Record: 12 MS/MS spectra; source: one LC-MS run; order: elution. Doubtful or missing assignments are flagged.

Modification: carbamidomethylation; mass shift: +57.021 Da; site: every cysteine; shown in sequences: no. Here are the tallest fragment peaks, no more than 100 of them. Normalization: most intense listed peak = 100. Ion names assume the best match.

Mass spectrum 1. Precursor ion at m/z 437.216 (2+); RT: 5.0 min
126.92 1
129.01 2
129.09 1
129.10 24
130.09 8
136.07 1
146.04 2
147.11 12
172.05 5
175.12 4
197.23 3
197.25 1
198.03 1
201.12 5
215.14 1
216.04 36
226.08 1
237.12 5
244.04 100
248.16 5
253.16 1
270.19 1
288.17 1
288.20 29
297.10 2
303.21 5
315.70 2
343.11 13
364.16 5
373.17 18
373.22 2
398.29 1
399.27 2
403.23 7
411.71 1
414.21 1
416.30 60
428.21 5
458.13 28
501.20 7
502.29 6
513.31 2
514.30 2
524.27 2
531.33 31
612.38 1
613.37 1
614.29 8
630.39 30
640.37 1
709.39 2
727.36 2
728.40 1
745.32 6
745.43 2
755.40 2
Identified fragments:
175.12: y1 +R
288.20: y2 +L
416.30: y3 +K
531.33: y4 +D
343.11: b3 +(pyro)-QAC
458.13: b4 +D
398.29: y3-18
399.27: y3-17
513.31: y4-18
514.30: y4-17
428.21: precursor-18^2
Best match: (pyro)-QACDKLR
Match confidence: 55%
Close rivals: none close

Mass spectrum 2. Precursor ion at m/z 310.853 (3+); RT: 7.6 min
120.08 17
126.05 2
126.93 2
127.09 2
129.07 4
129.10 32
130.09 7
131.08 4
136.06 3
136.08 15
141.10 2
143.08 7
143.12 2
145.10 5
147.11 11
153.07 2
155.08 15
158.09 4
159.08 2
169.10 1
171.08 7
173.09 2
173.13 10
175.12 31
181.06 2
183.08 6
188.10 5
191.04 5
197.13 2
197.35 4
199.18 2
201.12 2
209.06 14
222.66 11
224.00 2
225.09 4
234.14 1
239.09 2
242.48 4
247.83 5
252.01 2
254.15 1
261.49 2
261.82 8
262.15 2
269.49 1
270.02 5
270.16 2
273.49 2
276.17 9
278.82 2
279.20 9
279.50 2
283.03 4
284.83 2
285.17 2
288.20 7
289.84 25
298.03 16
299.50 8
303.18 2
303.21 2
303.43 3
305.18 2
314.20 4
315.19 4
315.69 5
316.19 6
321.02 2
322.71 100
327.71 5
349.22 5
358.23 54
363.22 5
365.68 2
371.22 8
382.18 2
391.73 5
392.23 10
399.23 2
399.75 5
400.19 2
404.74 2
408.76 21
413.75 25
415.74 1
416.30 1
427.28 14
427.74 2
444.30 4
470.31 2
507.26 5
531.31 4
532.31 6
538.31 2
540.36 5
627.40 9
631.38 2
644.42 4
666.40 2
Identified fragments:
175.12: y1 +R
444.30: y3 +LR
222.66: y3^2
279.20: y4^2 +I
644.42: y5 +S
322.71: y5^2
358.23: y6^2 +A
408.76: y7^2 +T
158.09: y1-17
427.28: y3-17
540.36: y4-17
627.40: y5-17
349.22: y6-18^2
399.75: y7-18^2
188.10: a2
305.18: precursor-17^3
131.08: int AS-28
145.10: int TA-28
155.08: int TA-18
159.08: int AS
173.09: int TA
173.13: int SI-28
201.12: int SI
470.31: int SILR
Best match: NTASILRR
Match confidence: 95%
Close rivals: none close
Intensity explained: 45% | Order taken from the database: L6-R7

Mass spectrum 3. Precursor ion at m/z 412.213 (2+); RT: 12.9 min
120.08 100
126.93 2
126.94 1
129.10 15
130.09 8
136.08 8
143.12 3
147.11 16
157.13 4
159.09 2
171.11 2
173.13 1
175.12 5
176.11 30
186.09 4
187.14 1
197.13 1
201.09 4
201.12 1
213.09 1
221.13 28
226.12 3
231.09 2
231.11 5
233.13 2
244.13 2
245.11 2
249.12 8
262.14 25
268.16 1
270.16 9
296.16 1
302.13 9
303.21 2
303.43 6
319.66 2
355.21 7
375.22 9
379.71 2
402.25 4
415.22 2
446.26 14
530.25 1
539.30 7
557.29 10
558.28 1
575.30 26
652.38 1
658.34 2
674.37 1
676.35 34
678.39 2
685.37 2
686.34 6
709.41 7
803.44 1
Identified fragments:
147.11: y1 +K
262.14: y2 +D
375.22: y3 +I
446.26: y4 +A
575.30: y5 +E
676.35: y6 +T
249.12: b2 +FT
129.10: y1-18
130.09: y1-17
244.13: y2-18
245.11: y2-17
557.29: y5-18
658.34: y6-18
231.11: b2-18
221.13: a2
201.09: int EA
302.13: int TEA
415.22: int TEAI
120.08: imm(F)
Best match: FTEAIDK
Match confidence: 95%
Close rivals: none close
Intensity explained: 70% | Order taken from the database: none

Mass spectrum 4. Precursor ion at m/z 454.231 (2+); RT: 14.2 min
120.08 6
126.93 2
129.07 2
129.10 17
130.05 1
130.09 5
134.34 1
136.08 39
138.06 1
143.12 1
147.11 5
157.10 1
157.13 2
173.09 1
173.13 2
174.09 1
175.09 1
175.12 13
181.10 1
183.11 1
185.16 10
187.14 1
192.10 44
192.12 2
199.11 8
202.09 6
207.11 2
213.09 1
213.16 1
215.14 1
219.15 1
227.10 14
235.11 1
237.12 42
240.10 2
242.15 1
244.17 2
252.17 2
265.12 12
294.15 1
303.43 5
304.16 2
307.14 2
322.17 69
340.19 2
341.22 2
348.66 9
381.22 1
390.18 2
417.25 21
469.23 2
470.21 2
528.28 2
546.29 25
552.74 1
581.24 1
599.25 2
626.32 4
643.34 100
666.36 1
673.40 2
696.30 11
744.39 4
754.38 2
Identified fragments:
175.12: y1 +R
417.25: y3 +EI
546.29: y4 +E
643.34: y5 +P
322.17: y5^2
744.39: y6 +T
265.12: b2 +YT
528.28: y4-18
626.32: y5-17
237.12: a2
181.10: int TP-18
199.11: int TP
227.10: int PE
469.23: int PEEI
136.08: imm(Y)
Best match: YTPEEIR
Match confidence: 75%
Close rivals: TYPEEIR [15%]
Different peptides fit this precursor.

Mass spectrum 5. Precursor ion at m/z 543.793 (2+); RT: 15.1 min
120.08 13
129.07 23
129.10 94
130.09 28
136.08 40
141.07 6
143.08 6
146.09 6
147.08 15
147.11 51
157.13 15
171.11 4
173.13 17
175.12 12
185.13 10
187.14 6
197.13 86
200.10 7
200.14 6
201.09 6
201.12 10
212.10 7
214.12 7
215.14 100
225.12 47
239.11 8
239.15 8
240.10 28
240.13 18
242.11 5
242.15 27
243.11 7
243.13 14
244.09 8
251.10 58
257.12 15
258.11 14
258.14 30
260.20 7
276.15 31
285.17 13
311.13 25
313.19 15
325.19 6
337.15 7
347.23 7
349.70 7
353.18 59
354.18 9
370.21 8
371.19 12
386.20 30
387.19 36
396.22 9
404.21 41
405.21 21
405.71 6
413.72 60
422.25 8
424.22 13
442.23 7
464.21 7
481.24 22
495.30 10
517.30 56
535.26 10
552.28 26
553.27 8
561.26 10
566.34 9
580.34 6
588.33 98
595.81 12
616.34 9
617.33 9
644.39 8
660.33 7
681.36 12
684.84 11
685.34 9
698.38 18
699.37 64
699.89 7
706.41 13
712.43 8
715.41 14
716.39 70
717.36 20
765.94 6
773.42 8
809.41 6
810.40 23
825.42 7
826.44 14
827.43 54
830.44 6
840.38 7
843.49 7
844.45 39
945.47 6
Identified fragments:
147.11: y1 +K
276.15: y2 +E
404.21: y3 +Q
517.30: y4 +L
588.33: y5 +A
716.39: y6 +Q
844.45: y7 +Q
243.13: b2 +EL
371.19: b3 +Q
129.10: y1-18
130.09: y1-17
258.14: y2-18
386.20: y3-18
387.19: y3-17
698.38: y6-18
699.37: y6-17
349.70: y6-18^2
826.44: y7-18
827.43: y7-17
413.72: y7-18^2
225.12: b2-18
353.18: b3-18
481.24: b4-18
552.28: b5-18
215.14: a2
157.13: int AL-28
185.13: int AL
200.10: int QA
240.10: int QE-18
242.15: int LQ
257.12: int QQ
258.11: int QE
313.19: int QAL
370.21: int LQQ
442.23: int ALQE
Best match: ELQQALQEK
Match confidence: 98%
Close rivals: none close
Intensity explained: 61% | Order taken from the database: E1-L2

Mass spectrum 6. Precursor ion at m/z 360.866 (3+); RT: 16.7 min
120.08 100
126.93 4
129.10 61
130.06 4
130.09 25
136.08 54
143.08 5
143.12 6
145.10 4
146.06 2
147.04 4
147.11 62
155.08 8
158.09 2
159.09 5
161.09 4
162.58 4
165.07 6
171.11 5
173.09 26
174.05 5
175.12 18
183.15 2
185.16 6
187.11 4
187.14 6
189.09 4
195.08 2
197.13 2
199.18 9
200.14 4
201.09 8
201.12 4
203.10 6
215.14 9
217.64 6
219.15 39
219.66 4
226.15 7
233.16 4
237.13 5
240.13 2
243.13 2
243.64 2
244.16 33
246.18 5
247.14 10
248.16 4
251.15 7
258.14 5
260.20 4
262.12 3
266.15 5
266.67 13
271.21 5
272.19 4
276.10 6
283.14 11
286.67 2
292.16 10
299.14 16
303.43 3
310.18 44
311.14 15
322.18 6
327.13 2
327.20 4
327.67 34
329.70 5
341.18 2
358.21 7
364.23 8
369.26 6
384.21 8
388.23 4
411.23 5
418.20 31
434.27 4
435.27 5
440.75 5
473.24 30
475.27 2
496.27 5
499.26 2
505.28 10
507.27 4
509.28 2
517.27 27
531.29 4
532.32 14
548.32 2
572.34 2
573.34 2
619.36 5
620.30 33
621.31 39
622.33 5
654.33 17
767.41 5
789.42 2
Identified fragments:
147.11: y1 +K
244.16: y2 +P
358.21: y3 +N
505.28: y4 +F
789.42: y7 +GLN
292.16: b2 +YK
129.10: y1-18
130.09: y1-17
226.15: y2-18
341.18: y3-17
120.08: imm(F)
136.08: imm(Y)
Best match: YKGLNFNPK
Match confidence: 65%
Close rivals: none close

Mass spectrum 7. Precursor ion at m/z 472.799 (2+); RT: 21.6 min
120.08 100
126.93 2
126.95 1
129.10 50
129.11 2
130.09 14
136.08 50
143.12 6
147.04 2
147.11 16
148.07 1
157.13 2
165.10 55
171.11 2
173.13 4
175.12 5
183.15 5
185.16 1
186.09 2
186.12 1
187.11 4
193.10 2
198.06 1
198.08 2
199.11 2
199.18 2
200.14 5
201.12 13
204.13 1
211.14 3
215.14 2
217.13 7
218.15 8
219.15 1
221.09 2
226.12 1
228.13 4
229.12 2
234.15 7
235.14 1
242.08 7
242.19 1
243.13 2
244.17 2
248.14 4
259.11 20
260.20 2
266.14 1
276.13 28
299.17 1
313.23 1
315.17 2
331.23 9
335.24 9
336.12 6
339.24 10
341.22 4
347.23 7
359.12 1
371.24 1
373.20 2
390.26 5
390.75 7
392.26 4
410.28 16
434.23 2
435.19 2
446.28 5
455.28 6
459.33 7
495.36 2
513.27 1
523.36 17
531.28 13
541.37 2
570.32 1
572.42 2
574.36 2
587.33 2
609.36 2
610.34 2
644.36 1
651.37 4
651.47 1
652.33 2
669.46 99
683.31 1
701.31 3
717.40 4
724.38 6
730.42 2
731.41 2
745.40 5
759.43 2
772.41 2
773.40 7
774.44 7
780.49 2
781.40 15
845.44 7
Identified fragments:
147.11: y1 +K
260.20: y2 +L
331.23: y3 +A
459.33: y4 +K
572.42: y5 +L
669.46: y6 +P
335.24: y6^2
276.13: b2 +FQ
129.10: y1-18
130.09: y1-17
242.19: y2-18
313.23: y3-18
390.75: y7-17^2
259.11: b2-17
299.17: b5-17^2
248.14: a2
183.15: int PL-28
200.14: int KA
211.14: int PL
226.12: int QP
339.24: int PLK
410.28: int PLKA
523.36: int PLKAL
120.08: imm(F)
Best match: FQPLKALK
Match confidence: 95%
Close rivals: none close
Intensity explained: 54% | Order taken from the database: F1-Q2

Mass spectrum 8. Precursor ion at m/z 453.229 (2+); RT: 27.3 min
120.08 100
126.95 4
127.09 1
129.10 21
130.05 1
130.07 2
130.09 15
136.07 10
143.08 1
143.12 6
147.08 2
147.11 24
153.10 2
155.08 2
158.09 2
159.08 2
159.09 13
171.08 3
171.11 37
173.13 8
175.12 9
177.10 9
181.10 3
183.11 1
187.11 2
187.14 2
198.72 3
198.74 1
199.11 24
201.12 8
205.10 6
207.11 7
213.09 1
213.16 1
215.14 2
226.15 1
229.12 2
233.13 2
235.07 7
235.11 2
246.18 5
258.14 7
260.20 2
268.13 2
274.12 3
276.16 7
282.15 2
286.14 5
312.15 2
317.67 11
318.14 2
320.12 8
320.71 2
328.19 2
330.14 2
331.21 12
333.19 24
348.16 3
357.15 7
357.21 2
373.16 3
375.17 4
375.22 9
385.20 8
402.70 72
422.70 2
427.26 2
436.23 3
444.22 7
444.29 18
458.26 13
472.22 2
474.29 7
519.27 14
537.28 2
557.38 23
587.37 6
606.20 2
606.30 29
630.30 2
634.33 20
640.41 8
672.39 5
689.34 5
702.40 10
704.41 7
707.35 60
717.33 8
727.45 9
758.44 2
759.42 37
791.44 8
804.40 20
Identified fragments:
147.11: y1 +K
333.19: y2 +W
519.27: y3 +W
606.30: y4 +S
707.35: y5 +T
804.40: y6 +P
402.70: y6^2
199.11: b2 +TP
129.10: y1-18
130.09: y1-17
689.34: y5-18
181.10: b2-18
282.15: b3-18
171.11: a2
444.22: precursor-18^2
268.13: int PTS-18
286.14: int PTS
472.22: int PTSW
159.09: imm(W)
Best match: TPTSWWK
Match confidence: 95%
Close rivals: none close
Intensity explained: 43% | Order taken from the database: none
Another precursor seems to contribute: LSM(ox)IIGVR, 2+, precursor 452.77. Ions: y1 175.12, b2 201.12, y3 331.21, b3 348.16, y4 444.29, y5 557.38, y6 704.41

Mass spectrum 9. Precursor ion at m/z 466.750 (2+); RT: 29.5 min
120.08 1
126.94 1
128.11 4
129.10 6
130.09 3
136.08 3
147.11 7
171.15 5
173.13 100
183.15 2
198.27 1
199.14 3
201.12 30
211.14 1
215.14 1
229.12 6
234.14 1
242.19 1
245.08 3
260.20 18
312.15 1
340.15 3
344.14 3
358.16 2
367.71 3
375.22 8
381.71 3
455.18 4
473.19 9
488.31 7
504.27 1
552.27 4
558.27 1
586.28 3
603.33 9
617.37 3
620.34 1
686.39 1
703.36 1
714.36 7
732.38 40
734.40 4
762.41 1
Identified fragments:
147.11: y1 +K
260.20: y2 +L
375.22: y3 +D
488.31: y4 +I
603.33: y5 +D
732.38: y6 +E
201.12: b2 +SI
558.27: b5 +EDI
129.10: y1-18
130.09: y1-17
242.19: y2-18
714.36: y6-18
312.15: b3-18
173.13: a2
229.12: int DI
245.08: int ED
340.15: int IED-18
344.14: int DID
358.16: int IED
473.19: int EDID
Best match: SIEDIDLK
Match confidence: 95%
Close rivals: none close
Intensity explained: 83% | Order taken from the database: S1-I2

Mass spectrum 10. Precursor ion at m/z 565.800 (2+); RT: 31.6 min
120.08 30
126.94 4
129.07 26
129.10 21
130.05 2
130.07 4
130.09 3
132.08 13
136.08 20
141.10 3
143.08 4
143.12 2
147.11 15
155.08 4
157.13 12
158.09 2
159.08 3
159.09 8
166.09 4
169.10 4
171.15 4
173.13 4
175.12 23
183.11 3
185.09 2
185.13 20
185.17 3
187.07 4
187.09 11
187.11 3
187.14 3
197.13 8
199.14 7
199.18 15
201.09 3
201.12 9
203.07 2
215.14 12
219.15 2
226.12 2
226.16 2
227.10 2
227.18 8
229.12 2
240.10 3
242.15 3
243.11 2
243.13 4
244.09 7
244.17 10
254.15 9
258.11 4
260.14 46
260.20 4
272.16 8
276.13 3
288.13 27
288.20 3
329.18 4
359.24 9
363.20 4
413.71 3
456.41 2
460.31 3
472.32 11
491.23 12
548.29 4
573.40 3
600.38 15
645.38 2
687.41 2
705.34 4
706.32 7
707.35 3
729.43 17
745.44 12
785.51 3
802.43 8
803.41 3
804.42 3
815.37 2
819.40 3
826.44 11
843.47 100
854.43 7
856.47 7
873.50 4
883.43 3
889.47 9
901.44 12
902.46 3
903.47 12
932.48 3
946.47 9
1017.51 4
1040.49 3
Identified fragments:
175.12: y1 +R
288.20: y2 +L
359.24: y3 +A
472.32: y4 +I
600.38: y5 +Q
729.43: y6 +E
843.47: y7 +N
288.13: b2 +TW
158.09: y1-17
826.44: y7-17
260.14: a2
159.09: imm(W)
Best match: TWNEQIALR
Match confidence: 98%
Close rivals: none close
Intensity explained: 34% | Order taken from the database: T1-W2

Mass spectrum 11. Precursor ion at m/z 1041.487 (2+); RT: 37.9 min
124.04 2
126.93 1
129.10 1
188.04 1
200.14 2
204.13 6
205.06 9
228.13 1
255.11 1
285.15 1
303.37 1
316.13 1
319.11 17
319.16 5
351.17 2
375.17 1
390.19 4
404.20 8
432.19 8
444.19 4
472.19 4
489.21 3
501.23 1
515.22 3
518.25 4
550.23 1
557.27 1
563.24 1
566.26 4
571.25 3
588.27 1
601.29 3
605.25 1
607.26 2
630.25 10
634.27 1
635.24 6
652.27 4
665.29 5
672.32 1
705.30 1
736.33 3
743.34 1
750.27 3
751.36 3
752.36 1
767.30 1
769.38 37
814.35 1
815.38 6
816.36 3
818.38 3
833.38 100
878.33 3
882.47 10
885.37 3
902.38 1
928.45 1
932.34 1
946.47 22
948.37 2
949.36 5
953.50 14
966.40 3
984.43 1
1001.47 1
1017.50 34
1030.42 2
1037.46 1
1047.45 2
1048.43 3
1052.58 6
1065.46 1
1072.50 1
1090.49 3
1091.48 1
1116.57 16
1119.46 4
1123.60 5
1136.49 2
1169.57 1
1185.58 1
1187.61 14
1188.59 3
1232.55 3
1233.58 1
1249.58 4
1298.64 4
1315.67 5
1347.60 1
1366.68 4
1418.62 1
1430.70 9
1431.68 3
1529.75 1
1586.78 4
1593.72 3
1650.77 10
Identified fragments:
204.13: y2 +GK
319.16: y3 +D
390.19: y4 +A
518.25: y5 +Q
665.29: y6 +M(ox)
736.33: y7 +A
833.38: y8 +P
946.47: y9 +L
1017.50: y10 +A
1116.57: y11 +V
1187.61: y12 +A
1315.67: y13 +Q
1430.70: y14 +D
1650.77: y16 +GY
205.06: b2 +GM(ox)
319.11: b3 +N
432.19: b4 +L
489.21: b5 +G
652.27: b6 +Y
767.30: b7 +D
966.40: b9 +QA
1065.46: b10 +V
1136.49: b11 +A
1249.58: b12 +L
129.10: y1-18
501.23: y5-17
601.29: y6-64
769.38: y8-64
815.38: y8-18
816.36: y8-17
882.47: y9-64
928.45: y9-18
953.50: y10-64
1052.58: y11-64
1123.60: y12-64
1298.64: y13-17
1366.68: y14-64
1586.78: y16-64
255.11: b3-64
472.19: b5-17
588.27: b6-64
634.27: b6-18
635.24: b6-17
750.27: b7-17
878.33: b8-17
948.37: b9-18
949.36: b9-17
1001.47: b10-64
1047.45: b10-18
1048.43: b10-17
1072.50: b11-64
1119.46: b11-17
1185.58: b12-64
1232.55: b12-17
404.20: a4
200.14: int NL-28
228.13: int NL
285.15: int NLG
316.13: int PAM(ox)
375.17: int M(ox)NL
444.19: int PAM(ox)Q
515.22: int PAM(ox)QA
630.25: int PAM(ox)QAD
Best match: GM(ox)NLGYDQAVALPAM(ox)QADGK
Match confidence: 99%
Close rivals: none close
Intensity explained: 88% | Order taken from the database: G1-M2, G19-K20

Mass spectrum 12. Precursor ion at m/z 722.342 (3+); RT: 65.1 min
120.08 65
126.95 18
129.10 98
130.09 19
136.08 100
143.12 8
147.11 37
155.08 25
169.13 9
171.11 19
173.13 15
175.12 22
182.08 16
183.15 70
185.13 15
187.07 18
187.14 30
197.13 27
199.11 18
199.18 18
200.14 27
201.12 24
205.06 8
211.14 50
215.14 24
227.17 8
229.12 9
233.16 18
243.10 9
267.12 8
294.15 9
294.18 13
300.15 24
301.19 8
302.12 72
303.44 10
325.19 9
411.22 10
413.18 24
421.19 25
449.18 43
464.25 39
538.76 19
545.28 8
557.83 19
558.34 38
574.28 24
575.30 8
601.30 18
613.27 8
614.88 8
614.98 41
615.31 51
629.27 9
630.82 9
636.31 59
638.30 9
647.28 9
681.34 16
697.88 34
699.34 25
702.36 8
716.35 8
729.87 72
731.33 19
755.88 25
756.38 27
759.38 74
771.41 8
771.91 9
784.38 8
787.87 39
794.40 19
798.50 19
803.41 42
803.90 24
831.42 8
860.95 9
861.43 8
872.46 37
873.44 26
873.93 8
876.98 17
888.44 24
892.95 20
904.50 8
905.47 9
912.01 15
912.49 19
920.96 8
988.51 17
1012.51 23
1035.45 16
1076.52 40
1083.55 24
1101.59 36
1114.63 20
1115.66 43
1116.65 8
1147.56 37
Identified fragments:
147.11: y1 +K
464.25: y4 +GPY
601.30: y5 +H
702.36: y6 +T
759.38: y7 +G
872.46: y8 +I
1076.52: y10 +GM(ox)
538.76: y10^2
1147.56: y11 +A
574.28: y11^2
630.82: y12^2 +I
681.34: y13^2 +T
729.87: y14^2 +P
803.41: y15^2 +F
636.31: y18^3 +PGM(ox)
413.18: b4
129.10: y1-18
130.09: y1-17
697.88: y14-64^2
771.41: y15-64^2
794.40: y15-18^2
716.35: precursor-18^3
302.12: int PGM(ox)
449.18: int FPGM(ox)
647.28: int PGM(ox)FPT
120.08: imm(F)
136.08: imm(Y)
771.91: y15-64^2+i
Best match: (pyro)-QFPGM(ox)FPTIAGM(ox)IGTHGPYK
Match confidence: 99%
Close rivals: none close
Intensity explained: 43% | Order taken from the database: Q1-F2, P3-G4, G11-M12, G17-Y19

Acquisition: Cleavage enzyme: trypsin. Fragmentation = HCD.